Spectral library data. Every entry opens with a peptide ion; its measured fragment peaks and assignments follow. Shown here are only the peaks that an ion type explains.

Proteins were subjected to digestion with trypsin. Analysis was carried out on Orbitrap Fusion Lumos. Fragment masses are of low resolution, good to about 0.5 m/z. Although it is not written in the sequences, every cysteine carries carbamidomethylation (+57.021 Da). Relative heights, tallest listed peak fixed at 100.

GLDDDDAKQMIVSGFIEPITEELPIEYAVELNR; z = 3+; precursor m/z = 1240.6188
[531.3,6] y4
[630.4,7] y5
[683.4,7] y6-H2O
[701.4,10] y6
[830.4,6] b8
[864.5,11] y7
[943.5,6] y16(2+)
[993.6,11] y8
[1089.5,12] b10
[1106.6,6] y9
[1202.6,10] b11 or b22(2+)
[1203.7,100] y10
[1301.6,14] b12
[1316.8,21] y11
[1574.8,16] y13
[1592.8,8] b15
[1675.9,24] y14
[1705.9,7] b16
[1834.9,13] b17
[1886.0,39] y16
Est. probability: 0.99